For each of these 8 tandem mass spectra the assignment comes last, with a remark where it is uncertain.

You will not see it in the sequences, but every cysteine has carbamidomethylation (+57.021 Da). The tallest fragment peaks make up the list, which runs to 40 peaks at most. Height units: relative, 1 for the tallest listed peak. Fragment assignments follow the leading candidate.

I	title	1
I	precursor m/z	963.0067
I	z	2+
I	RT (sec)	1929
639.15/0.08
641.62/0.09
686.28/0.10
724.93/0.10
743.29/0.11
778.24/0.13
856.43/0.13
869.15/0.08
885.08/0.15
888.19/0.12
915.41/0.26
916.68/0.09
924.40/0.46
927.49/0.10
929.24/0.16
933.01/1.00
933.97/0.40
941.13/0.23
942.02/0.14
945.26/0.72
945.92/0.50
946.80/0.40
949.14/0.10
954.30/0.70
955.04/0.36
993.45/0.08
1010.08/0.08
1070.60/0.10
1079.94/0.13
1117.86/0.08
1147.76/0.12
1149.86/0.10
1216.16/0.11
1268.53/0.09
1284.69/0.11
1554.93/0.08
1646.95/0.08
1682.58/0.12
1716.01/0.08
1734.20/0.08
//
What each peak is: y11 at 1147.76, y12 at 1284.69, y16^2+ at 856.43, b7 at 778.24, b8 at 915.41, y10-17 at 993.45, b16-17 at 1646.95, parent-18^2+ at 954.30
Assignment: GRVTNIHHYGGTILGSSR (0.60)

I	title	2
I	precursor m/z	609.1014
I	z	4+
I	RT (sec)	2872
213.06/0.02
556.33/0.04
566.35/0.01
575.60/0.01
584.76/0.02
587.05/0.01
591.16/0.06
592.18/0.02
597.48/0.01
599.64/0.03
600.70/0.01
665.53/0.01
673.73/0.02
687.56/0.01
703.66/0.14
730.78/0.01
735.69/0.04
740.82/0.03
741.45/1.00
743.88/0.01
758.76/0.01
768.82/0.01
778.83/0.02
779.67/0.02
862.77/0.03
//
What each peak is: y20^3+ at 703.66, y21^3+ at 741.45
Assignment: VILNNAIHVNPQGAVGLAQVLHR (0.90)
Precursor error: +0.0 ppm; Matched intensity: 71%; Protein: Clathrin heavy chain (Tb10.70.0830, Q38B01)

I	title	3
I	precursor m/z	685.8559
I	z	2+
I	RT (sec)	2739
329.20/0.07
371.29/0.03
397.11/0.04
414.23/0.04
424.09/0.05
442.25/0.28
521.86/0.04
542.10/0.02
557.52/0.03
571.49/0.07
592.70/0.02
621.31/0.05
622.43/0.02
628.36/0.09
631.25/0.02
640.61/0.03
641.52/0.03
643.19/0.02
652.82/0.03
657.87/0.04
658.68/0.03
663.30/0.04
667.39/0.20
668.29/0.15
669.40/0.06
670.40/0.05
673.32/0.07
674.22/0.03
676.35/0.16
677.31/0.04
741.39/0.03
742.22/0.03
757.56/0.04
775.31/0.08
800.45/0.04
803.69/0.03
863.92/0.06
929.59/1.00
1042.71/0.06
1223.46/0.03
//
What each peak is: y5 at 571.49, y8 at 929.59, y9 at 1042.71, y9^2+ at 521.86, y10^2+ at 557.52, b4 at 329.20, b5 at 442.25, b8 at 800.45, y6-18 at 667.39, a5 at 414.23
Assignment: ADAALPFNPELGR (0.90)
Precursor error: -1.3 ppm; Matched intensity: 56%; Protein: U-box domain-containing protein (Tb03.25B21.20, Q57XK6)

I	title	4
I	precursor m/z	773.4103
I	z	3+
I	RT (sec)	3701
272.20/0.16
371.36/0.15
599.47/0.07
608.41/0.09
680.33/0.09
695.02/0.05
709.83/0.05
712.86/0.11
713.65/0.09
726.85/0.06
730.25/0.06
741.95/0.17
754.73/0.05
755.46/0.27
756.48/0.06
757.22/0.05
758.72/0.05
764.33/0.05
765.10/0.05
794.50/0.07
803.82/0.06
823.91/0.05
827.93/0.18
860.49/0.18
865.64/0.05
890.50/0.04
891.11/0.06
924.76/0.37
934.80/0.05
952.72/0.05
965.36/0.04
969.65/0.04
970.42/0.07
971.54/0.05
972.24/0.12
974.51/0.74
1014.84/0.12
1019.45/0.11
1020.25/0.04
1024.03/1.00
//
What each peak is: y2 at 272.20, y3 at 371.36, y5 at 599.47, b10 at 1019.45, b14^2+ at 695.02, b17^2+ at 860.49, b18^2+ at 924.76, b19^2+ at 974.51, b20^2+ at 1024.03
Assignment: SITGVQQAAYQAVAM[+15.9949]ALEVVPR (0.60)

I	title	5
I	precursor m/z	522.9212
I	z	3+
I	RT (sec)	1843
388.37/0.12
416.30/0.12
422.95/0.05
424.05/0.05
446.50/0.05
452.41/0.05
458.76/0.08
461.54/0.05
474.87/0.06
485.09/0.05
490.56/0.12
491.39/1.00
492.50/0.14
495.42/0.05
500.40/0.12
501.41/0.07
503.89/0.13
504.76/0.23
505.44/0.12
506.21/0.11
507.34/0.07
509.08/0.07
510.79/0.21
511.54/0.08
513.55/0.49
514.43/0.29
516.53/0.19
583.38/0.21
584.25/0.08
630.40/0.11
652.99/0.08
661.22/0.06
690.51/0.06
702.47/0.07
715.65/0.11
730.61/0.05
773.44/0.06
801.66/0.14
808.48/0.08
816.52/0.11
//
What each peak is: y4 at 388.37, y5 at 516.53, y6 at 702.47, y7 at 816.52, y13^2+ at 715.65, b5 at 583.38, b5 iso1 at 584.25
Assignment: HGEVCPANWKPGSK (0.99)
Precursor error: +0.6 ppm; Matched intensity: 16%; Protein: thioredoxin-dependent peroxiredoxin (Tb09.160.4250, Q38EX8)

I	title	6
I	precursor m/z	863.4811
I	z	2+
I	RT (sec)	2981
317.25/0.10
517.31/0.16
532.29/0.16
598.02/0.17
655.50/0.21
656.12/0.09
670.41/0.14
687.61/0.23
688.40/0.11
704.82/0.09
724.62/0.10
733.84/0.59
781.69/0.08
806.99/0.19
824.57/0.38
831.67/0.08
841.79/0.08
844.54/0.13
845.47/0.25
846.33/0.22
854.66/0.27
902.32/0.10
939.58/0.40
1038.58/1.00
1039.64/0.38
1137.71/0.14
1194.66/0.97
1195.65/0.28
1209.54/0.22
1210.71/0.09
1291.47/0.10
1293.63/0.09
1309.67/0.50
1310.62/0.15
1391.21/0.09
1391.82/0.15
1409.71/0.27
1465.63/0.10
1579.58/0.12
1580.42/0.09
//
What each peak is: y3 at 317.25, y5 at 517.31, y7 at 687.61, y8 at 824.57, y9 at 939.58, y10 at 1038.58, y11 at 1137.71, y12 at 1194.66, y12^2+ at 598.02, y13 at 1309.67, y13^2+ at 655.50, y14^2+ at 704.82, y15 at 1465.63, y16^2+ at 806.99, b5 at 532.29, b9 at 902.32, b12 at 1209.54, b14 at 1409.71, b7-18 or y7-17 at 670.41, y15^2+ or b15^2+ at 733.84, b14-18 or y14-17 at 1391.82, parent-18^2+ at 854.66, y10 iso1 at 1039.64, y12 iso1 at 1195.65, b12 iso1 at 1210.71
Assignment: LFGVDGVVDHGITVGLK (0.99)
Precursor error: +0.9 ppm; Matched intensity: 80%; Protein: Uncharacterized protein (Tb10.61.3130, Q388M0)

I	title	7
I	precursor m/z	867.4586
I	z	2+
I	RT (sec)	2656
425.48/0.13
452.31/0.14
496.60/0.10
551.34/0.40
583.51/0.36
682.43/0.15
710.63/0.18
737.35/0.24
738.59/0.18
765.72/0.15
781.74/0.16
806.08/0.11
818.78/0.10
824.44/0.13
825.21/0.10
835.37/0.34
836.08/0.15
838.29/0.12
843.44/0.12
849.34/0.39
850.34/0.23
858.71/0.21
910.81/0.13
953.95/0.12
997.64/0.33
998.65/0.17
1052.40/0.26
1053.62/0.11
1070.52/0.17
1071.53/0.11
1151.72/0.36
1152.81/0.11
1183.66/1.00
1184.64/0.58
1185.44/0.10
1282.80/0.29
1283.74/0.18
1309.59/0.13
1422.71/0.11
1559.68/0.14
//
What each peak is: y3 at 425.48, y5 at 583.51, y6 at 682.43, y7 at 781.74, y9 at 997.64, y10 at 1183.66, y11 at 1282.80, y12^2+ at 710.63, b4 at 452.31, b5 at 551.34, b6 at 737.35, b7 at 824.44, b9 at 1052.40, b10 at 1151.72, b12 at 1309.59, b13 at 1422.71, b14 at 1559.68, parent-18^2+ at 858.71, y9 iso1 at 998.65, b10 iso1 at 1152.81, y10 iso1 at 1184.64, y11 iso1 at 1283.74
Assignment: VSQHVWSEVVSALHR (0.99)
Precursor error: +1.0 ppm; Matched intensity: 67%; Protein: Fructose-bisphosphate aldolase, glycosomal (ALD, P07752)

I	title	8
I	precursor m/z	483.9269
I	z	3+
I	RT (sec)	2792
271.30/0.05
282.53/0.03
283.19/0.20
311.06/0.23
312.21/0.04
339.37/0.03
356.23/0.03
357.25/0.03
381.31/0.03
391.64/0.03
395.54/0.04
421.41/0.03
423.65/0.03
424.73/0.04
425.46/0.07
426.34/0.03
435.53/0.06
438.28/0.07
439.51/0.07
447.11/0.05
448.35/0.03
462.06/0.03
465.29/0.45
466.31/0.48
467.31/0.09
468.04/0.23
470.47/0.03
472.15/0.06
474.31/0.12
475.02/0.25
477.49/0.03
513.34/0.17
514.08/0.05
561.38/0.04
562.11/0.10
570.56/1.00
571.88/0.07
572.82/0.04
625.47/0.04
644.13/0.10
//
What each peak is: y10^2+ at 570.56, y11^2+ at 644.13, b2 at 311.06, b4-17 at 465.29, a2 at 283.19, y9^2+ or b9^2+ at 513.34
Assignment: YFNGVSPLFLHR (0.99)
Precursor error: +1.7 ppm; Matched intensity: 47%; Protein: C3H1-type domain-containing protein (Tb11.46.0009, Q386W1)

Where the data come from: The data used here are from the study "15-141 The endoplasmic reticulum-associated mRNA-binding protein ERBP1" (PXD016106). Biological source: Trypanosoma brucei. Tandem affinity purification of TAP-ERBP1 (IgG sepharose, TEV cleavage, calmodulin column, EGTA elution) from bloodstream-form T. brucei; co-purifying proteins analysed by LC-MS on an LTQ Orbitrap; label-free quantification. Peptides were generated by digestion with trypsin. Instrument: LTQ Orbitrap; fragmentation: CID. Fragment tolerance: 0.5 m/z.